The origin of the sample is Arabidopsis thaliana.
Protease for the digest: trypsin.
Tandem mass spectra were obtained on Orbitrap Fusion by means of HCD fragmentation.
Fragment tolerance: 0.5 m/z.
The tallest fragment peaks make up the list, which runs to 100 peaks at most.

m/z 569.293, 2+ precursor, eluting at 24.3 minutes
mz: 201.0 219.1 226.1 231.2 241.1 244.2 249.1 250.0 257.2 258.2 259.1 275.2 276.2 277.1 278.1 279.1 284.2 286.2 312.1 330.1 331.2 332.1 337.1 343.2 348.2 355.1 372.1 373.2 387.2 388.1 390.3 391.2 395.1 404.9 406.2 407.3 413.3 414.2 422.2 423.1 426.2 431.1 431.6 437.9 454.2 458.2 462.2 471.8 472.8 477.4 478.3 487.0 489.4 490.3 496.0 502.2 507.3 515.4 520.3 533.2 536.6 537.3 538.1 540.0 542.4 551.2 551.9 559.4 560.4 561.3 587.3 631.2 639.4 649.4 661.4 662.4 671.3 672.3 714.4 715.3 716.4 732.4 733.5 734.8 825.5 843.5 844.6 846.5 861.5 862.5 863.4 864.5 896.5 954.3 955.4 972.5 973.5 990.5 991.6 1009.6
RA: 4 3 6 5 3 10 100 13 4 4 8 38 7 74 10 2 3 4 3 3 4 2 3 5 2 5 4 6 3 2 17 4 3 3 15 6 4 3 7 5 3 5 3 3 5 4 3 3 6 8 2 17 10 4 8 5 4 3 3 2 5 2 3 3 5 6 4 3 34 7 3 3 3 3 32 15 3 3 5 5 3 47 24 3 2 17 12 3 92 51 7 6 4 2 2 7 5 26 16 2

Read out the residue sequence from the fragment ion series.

The 2+ precursor ion, m/z 569.293, has neutral mass 1136.571 Da.

The y series goes from the C-terminus, and its starting value is water plus a proton (19.018):
y2 275.2: +256.2 = possibly K/Q + K/Q
y3 390.3: +115.1 = D
y4 489.4: +99.1 = V
y6 661.4: +172.0 = possibly A + T, or D + G (order not shown)
y7 732.4: +71.0 = A
y8 861.5: +129.1 = E
y9 990.5: +129.0 = E
Whole peptide (MH+) minus the last y ion: 147.1 = F

In the b series, reading runs from the N-terminus and begins at a proton (1.007):
b2 277.1: +276.1 = possibly E + F, or E + M(+15.99), or L/I + Y (order not shown)
b3 406.2: +129.1 = E
b? 649.4: +243.2 = possibly D + K/Q, or E + N, or G + W, or R + S (order not shown)

Combined: FEEA[172.0]VD[256.2]. These steps give only the mass of each gap.

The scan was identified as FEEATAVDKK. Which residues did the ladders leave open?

Gap 172.0 -> TA (172.085)
Gap 256.2 -> KK (256.190)
Whole peptide: calculated 1136.571 Da, measured 1136.571.

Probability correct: 0.99
Peak annotations:
- 275.2: y2
- 390.3: y3
- 489.4: y4
- 661.4: y6
- 732.4: y7
- 861.5: y8
- 990.5: y9
- 496.0: y9^2
- 277.1: b2
- 406.2: b3
- 649.4: b6
- 257.2: y2-H2O
- 373.2: y3-NH3
- 542.4: y5-H2O
- 843.5: y8-H2O
- 972.5: y9-H2O
- 487.0: y9-H2O^2
- 259.1: b2-H2O
- 249.1: a2
- 391.2: y3 isotope
- 407.3: b3 isotope
- 490.3: y4 isotope
- 662.4: y6 isotope
- 733.5: y7 isotope
- 844.6: y8-H2O isotope
- 862.5: y8 isotope